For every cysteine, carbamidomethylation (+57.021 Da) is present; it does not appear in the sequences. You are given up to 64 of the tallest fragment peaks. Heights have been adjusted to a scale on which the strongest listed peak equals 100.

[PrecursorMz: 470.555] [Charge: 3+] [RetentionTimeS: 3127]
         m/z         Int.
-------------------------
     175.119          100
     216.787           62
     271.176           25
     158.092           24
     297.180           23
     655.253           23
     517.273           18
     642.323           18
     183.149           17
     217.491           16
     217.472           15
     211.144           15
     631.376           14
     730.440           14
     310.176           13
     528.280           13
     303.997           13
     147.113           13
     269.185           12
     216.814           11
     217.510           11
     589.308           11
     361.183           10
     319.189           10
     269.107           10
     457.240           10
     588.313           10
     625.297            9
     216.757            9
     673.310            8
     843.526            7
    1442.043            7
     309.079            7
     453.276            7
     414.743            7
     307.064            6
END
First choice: MHAEEGLNAFYK
Estimated probability: 99%
PTMs: none
Formula: C63H92N16O19S
Intensity explained: 18%
Cleavages seen: 7 of 11
Protein: Solute carrier family 25 member 3 (slc25a3a, Q6PC47)
Protein positions: 199-210
Protein's organism: Danio rerio
Order not fixed by the main ion series: M1-H2, A3-G6
Peak identities: [(147.113, "y1"), (310.176, "y2"), (457.240, "y3"), (528.280, "y4"), (642.323, "y5"), (269.107, "b2"), (655.253, "b6"), (625.297, "y5-NH3")]

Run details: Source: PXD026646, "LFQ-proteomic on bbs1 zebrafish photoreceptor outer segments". Species of origin: Danio rerio. Digest: trypsin. The instrument was Q Exactive HF, and the fragmentation method was HCD.